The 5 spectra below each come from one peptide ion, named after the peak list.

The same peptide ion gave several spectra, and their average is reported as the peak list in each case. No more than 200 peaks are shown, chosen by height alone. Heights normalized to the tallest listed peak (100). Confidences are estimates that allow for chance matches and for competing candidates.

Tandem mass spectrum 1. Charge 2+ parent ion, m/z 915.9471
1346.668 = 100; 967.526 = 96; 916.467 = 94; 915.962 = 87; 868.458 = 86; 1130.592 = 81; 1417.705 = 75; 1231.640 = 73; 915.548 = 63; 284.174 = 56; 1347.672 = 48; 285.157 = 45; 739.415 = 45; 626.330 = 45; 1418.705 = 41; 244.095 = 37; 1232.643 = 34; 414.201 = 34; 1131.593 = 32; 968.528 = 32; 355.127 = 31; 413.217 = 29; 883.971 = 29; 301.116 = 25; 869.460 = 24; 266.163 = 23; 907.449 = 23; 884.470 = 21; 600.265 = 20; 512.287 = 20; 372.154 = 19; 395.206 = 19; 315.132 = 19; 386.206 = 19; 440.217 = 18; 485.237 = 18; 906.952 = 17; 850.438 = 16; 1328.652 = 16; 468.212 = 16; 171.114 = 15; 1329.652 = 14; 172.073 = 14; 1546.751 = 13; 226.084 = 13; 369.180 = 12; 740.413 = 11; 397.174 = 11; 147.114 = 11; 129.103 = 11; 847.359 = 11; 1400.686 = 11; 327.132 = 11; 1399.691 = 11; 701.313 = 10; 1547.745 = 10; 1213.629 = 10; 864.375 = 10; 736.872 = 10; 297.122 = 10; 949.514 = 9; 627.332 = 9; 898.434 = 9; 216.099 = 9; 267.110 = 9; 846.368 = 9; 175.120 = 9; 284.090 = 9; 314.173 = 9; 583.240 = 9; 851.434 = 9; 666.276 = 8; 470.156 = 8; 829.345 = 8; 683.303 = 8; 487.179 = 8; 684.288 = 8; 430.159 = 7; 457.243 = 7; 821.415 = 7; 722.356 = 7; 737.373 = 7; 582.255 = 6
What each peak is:
y1 +K 147.114
y2 +H 284.174
y3 +E 413.217
y4 +V 512.287
y5 +N 626.330
y6 +L 739.415
y7 +E 868.458
y8 +V 967.526
y9 +Y 1130.592
y10 +T 1231.640
y11 +D 1346.668
y12 +A 1417.705
y13 +E 1546.751
b2 +LG 171.114
b3 +N 285.157
b4 +E 414.201
b5 +A 485.237
b6 +D 600.265
b7 +T 701.313
b8 +Y 864.375
y1-H2O 129.103
y2-H2O 266.163
y3-H2O 395.206
y8-H2O 949.514
y10-H2O 1213.629
y11-H2O 1328.652
y12-H2O 1399.691
b4-NH3 397.174
b5-NH3 468.212
b6-H2O 582.255
b6-NH3 583.240
b7-H2O 683.303
b7-NH3 684.288
b8-H2O 846.368
b8-NH3 847.359
b13-H2O 1400.686
a4 386.206
a5 457.243
p-H2O++ 906.952
p++ 915.962
GN internal 172.073
NE-CO internal 216.099
NE-H2O internal 226.084
NE internal 244.095
EH internal 267.110
NEA-H2O internal 297.122
GNE internal 301.116
NEA internal 315.132
GNEA internal 372.154
NEAD internal 430.159
y5 M+1 627.332
y6 M+1 740.413
y7 M+1 869.460
p-H2O++ M+1 907.449
p++ M+1 916.467
y8 M+1 968.528
y9 M+1 1131.593
y10 M+1 1232.643
y11-H2O M+1 1329.652
y11 M+1 1347.672
y12 M+1 1418.705
y13 M+1 1547.745
Peptide: LGNEADTYVELNVEHK - 0.99
Bond coverage: 14 of 15

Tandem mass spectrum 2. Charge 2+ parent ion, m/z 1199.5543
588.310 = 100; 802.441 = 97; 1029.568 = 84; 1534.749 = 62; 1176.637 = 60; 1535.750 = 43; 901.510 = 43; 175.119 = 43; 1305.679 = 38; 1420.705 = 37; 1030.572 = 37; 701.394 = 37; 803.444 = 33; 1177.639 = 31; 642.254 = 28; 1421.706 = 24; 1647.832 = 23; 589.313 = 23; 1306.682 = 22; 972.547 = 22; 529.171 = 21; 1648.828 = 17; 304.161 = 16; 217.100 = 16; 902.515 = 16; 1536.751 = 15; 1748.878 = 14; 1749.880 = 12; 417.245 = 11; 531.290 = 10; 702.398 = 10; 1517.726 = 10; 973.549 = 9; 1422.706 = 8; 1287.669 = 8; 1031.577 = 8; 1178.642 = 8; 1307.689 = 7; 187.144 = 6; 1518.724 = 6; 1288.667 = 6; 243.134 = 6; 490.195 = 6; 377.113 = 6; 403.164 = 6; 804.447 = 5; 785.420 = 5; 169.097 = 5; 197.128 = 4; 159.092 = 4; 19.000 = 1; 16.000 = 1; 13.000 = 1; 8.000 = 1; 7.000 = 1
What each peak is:
y1 +R 175.119
y2 +E 304.161
y3 +I 417.245
y4 +N 531.290
y5 +G 588.310
y6 +I 701.394
y7 +T 802.441
y8 +V 901.510
y9 +A 972.547
y10 +G 1029.568
y11 +F 1176.637
y12 +E 1305.679
y13 +D 1420.705
y14 +N 1534.749
y15 +L 1647.832
y16 +T 1748.878
b2 +LC 217.100
b4 +EG 403.164
b5 +S 490.195
y7-NH3 785.420
y12-H2O 1287.669
y14-NH3 1517.726
IE internal 243.134
CEGS internal 377.113
y5 M+1 589.313
y6 M+1 702.398
y7 M+1 803.444
y7 M+2 804.447
y8 M+1 902.515
y9 M+1 973.549
y10 M+1 1030.572
y10 M+2 1031.577
y11 M+1 1177.639
y11 M+2 1178.642
y12-H2O M+1 1288.667
y12 M+1 1306.682
y12 M+2 1307.689
y13 M+1 1421.706
y13 M+2 1422.706
y14-NH3 M+1 1518.724
y14 M+1 1535.750
y14 M+2 1536.751
y15 M+1 1648.828
y16 M+1 1749.880
Peptide: LCEGSC[Carbamidomethyl]TLNDEFGAVTIGNIER - 0.99
Bond coverage: 19 of 21

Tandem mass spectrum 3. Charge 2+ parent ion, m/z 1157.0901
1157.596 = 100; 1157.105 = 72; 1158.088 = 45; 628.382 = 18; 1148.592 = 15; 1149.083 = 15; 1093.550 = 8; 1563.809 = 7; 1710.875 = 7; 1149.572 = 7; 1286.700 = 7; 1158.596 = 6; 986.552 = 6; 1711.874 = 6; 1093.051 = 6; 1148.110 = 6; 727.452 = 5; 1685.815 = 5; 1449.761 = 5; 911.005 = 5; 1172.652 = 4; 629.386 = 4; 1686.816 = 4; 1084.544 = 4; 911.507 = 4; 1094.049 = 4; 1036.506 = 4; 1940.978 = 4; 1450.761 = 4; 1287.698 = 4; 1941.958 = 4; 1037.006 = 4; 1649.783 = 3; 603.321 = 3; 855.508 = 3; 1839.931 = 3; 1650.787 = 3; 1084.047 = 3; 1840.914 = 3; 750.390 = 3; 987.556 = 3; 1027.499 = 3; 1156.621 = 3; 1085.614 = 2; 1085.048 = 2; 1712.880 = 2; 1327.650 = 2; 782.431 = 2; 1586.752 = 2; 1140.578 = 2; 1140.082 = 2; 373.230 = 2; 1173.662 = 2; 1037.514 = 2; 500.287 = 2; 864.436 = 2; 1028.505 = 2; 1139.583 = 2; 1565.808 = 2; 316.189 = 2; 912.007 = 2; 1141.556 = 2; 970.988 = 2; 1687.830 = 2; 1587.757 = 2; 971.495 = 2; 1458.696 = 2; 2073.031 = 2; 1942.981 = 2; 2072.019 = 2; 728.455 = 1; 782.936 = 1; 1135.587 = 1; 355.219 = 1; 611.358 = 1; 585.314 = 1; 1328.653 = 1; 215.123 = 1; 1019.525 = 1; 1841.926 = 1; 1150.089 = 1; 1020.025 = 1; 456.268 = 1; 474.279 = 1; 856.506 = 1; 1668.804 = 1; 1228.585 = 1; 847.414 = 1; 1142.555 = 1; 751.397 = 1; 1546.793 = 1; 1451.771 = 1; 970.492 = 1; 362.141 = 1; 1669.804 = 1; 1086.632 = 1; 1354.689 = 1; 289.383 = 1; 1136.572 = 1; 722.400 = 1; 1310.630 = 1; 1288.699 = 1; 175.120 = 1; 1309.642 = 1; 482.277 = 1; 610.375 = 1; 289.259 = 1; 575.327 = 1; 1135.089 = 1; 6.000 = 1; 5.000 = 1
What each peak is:
y5 628.382
y6 +V 727.452
y7 +Q 855.508
y8 +M 986.552
y9 +V 1085.614
y10 +S 1172.652
y11 +N 1286.700
y12 +Y 1449.761
y13 +N 1563.809
y14 +F 1710.875
y15 +E 1839.931
y16 +T 1940.978
y16++ 970.988
y17 +M 2072.019
y17++ 1036.506
y18++ +L 1093.051
b3 +KLM 373.230
b4 +T 474.279
b5 +E 603.321
b6 +F 750.390
b7 +N 864.436
b8 +Y 1027.499
b9 +N 1141.556
b10 +S 1228.585
b11 +V 1327.650
b12 +M 1458.696
b13 +Q 1586.752
b14 +V 1685.815
b17++ +PRV 1019.525
b18++ +E 1084.047
y5-H2O 610.375
y5-NH3 611.358
y13-NH3 1546.793
b3-H2O 355.219
b4-H2O 456.268
b5-H2O 585.314
b7-NH3 847.414
b11-H2O 1309.642
b11-NH3 1310.630
b14-NH3 1668.804
a5 575.327
a6 722.400
p-H2O++ 1148.110
p-NH3++ 1148.592
p++ 1157.105
MTE internal 362.141
PRVE internal 482.277
y5 M+1 629.386
y6 M+1 728.455
b6 M+1 751.397
y7 M+1 856.506
y16++ M+1 971.495
y8 M+1 987.556
b17++ M+1 1020.025
b8 M+1 1028.505
y17++ M+1 1037.006
y17++ M+2 1037.514
b18++ M+1 1084.544
b18++ M+2 1085.048
y9 M+1 1086.632
y18++ M+1 1093.550
y18++ M+2 1094.049
b9 M+1 1142.555
p-NH3++ M+1 1149.083
p-NH3++ M+2 1149.572
p-NH3++ M+3 1150.089
p++ M+1 1157.596
p++ M+2 1158.088
p++ M+3 1158.596
y10 M+1 1173.662
y11 M+1 1287.698
y11 M+2 1288.699
b11 M+1 1328.653
y12 M+1 1450.761
y12 M+2 1451.771
b13 M+1 1587.757
b14-NH3 M+1 1669.804
b14 M+1 1686.816
b14 M+2 1687.830
y14 M+1 1711.874
y14 M+2 1712.880
y15 M+1 1840.914
y15 M+2 1841.926
y16 M+1 1941.958
y16 M+2 1942.981
y17 M+1 2073.031
Peptide: KLMTEFNYNSVMQVPRVEK - 0.99
Bond coverage: 16 of 18

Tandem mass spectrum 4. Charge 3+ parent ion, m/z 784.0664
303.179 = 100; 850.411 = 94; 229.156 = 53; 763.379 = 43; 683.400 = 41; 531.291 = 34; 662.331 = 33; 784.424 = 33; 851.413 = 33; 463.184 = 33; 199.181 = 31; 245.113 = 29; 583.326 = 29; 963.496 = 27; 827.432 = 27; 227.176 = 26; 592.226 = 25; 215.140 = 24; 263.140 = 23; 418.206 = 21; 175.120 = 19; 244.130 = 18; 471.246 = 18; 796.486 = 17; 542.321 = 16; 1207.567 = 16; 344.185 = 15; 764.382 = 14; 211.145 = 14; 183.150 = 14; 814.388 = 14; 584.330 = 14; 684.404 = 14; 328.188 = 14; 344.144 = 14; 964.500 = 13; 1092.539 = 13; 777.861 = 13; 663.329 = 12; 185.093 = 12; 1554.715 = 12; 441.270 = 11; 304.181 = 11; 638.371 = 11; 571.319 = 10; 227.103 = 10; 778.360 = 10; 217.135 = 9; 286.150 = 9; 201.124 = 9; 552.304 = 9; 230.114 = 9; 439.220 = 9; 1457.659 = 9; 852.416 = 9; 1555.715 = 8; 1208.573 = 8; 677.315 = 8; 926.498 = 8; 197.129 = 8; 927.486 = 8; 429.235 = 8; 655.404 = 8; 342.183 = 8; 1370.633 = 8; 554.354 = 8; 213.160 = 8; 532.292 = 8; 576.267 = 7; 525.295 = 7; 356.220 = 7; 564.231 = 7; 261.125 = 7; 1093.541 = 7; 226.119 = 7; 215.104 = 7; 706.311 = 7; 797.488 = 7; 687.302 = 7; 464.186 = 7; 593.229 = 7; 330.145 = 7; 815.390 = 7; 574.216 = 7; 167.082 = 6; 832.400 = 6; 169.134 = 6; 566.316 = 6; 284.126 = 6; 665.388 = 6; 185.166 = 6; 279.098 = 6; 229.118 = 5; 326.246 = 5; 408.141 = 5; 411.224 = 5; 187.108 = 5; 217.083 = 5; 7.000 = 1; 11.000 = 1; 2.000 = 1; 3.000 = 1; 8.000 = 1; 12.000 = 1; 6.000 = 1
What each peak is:
y1 +R 175.120
y2 +Q 303.179
y3 +D 418.206
y4 +L 531.291
y5 +M 662.331
y6 +T 763.379
y7 +S 850.411
y8 +L 963.496
y9 +E 1092.539
y10 +D 1207.567
y11 +Y 1370.633
y12 +S 1457.659
y13 +P 1554.715
y13++ 777.861
b2 +LL 227.176
b3 +E 356.220
b4 +D 471.246
b6 +VI 683.400
b7 +L 796.486
y2-NH3 286.150
y7-H2O 832.400
b5-H2O 552.304
b6-H2O 665.388
a2 199.181
a6 655.404
PS-H2O internal 167.082
LP-CO internal 183.150
PS internal 185.093
VI-CO internal 185.166
DV-CO internal 187.108
LS internal 201.124
LP internal 211.145
VI internal 213.160
DV internal 215.104
LD internal 229.118
YD internal 279.098
VIL internal 326.246
DVI internal 328.188
EDV internal 344.144
YDE internal 408.141
DVIL internal 441.270
PSYD internal 463.184
PSYDE internal 592.226
y2 M+1 304.181
PSYD internal M+1 464.186
y4 M+1 532.292
PSYDE internal M+1 593.229
y5 M+1 663.329
b6 M+1 684.404
y6 M+1 764.382
y13++ M+1 778.360
b7 M+1 797.488
y7 M+1 851.413
y7 M+2 852.416
y8 M+1 964.500
y9 M+1 1093.541
y10 M+1 1208.573
y13 M+1 1555.715
Peptide: LLEDVILPSYDELSTMLDQR - 0.99
Bond coverage: 17 of 19

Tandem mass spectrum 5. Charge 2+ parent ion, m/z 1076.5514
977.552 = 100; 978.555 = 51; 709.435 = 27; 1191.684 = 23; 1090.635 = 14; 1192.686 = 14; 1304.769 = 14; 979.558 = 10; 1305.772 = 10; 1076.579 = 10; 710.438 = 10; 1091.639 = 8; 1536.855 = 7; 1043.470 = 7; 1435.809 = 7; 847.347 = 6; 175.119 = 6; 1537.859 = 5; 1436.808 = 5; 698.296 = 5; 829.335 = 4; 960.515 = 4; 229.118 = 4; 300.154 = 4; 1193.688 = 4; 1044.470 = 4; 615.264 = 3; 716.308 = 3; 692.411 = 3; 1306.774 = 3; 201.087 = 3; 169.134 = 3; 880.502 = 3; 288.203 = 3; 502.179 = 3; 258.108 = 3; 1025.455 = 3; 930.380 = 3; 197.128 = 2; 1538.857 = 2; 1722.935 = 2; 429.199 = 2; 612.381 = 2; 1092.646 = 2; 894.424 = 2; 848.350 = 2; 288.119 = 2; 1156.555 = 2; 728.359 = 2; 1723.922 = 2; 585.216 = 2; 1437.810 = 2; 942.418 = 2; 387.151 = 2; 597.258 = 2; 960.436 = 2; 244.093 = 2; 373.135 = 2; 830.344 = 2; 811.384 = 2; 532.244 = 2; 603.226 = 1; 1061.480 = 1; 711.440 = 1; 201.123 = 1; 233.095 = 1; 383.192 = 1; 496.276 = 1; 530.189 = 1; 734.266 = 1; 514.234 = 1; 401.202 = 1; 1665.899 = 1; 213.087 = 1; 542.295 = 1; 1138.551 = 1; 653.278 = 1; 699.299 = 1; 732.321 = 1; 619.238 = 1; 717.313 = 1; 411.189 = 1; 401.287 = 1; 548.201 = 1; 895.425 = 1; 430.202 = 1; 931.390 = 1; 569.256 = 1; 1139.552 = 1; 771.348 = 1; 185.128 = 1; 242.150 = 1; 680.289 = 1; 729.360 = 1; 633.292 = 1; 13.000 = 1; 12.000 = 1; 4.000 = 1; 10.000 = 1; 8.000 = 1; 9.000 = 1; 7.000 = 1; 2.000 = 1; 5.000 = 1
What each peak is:
y1 +R 175.119
y2 +L 288.203
y3 +L 401.287
y5 +PN 612.381
y6 +P 709.435
b2 +LD 229.118
b3 +A 300.154
b4 +E 429.199
b6 +GE 615.264
b7 +T 716.308
b8 +M 847.347
b9 +L 960.436
b10 +T 1061.480
y6-NH3 692.411
b4-H2O 411.189
b6-H2O 597.258
b7-H2O 698.296
b8-H2O 829.335
b9-H2O 942.418
b10-H2O 1043.470
b11-H2O 1156.555
a2 201.123
a4 401.202
AEG internal 258.108
GET internal 288.119
DAEG internal 373.135
IPGN[Deamidated] internal 383.192
AEGE internal 387.151
b4 M+1 430.202
b7-H2O M+1 699.299
y6 M+1 710.438
y6 M+2 711.440
b7 M+1 717.313
b8-H2O M+1 830.344
b8 M+1 848.350
b10-H2O M+1 1044.470
Peptide: LDAEGETMLTIPGN[Deamidated]PPNLLR - 0.99
Bond coverage: 13 of 19

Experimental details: Species: Escherichia coli. The method of fragmentation was HCD.